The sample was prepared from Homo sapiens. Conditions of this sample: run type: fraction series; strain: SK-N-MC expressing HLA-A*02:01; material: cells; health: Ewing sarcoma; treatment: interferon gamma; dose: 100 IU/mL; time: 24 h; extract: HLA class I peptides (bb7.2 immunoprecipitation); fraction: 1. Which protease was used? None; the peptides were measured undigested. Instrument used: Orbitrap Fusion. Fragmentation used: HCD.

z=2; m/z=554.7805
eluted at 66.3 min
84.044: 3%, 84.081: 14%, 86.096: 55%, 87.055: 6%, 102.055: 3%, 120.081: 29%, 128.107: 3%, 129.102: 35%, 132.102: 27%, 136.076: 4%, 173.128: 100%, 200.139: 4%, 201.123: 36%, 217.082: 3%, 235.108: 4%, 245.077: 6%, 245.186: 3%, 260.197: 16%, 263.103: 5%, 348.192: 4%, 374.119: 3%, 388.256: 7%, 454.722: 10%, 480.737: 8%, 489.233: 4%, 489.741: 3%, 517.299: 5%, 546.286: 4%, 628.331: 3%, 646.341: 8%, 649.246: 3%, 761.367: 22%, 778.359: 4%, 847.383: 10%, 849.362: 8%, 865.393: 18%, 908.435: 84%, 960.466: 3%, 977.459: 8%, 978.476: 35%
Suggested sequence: SLFDEEGAKI
ID confidence: 0.99
Theoretical neutral mass: 1107.5448 Da; Matched intensity: 77%; Cleavages seen: 7 of 9; Order not shown by the fragments: S1-L2, G7-A8
Assigned peaks:
84.044: 3% = imm. E-H2O, 84.081: 14% = imm. K-NH3, 86.096: 55% = imm. L/I, 87.055: 6% = unassigned, 102.055: 3% = imm. E, 120.081: 29% = imm. F, 128.107: 3% = unassigned, 129.102: 35% = unassigned, 132.102: 27% = y1, 136.076: 4% = unassigned, 173.128: 100% = a2, 200.139: 4% = internal AK, 201.123: 36% = b2, 217.082: 3% = internal DE-CO, 235.108: 4% = internal FD-CO, 245.077: 6% = internal DE, 245.186: 3% = unassigned, 260.197: 16% = y2, 263.103: 5% = internal FD, 348.192: 4% = b3, 374.119: 3% = internal DEE, 388.256: 7% = y4, 454.722: 10% = y8 2+, 480.737: 8% = unassigned, 489.233: 4% = b9 2+, 489.741: 3% = unassigned, 517.299: 5% = y5, 546.286: 4% = unassigned, 628.331: 3% = y6-H2O, 646.341: 8% = y6, 649.246: 3% = unassigned, 761.367: 22% = y7, 778.359: 4% = unassigned, 847.383: 10% = unassigned, 849.362: 8% = b8, 865.393: 18% = unassigned, 908.435: 84% = y8, 960.466: 3% = unassigned, 977.459: 8% = b9, 978.476: 35% = unassigned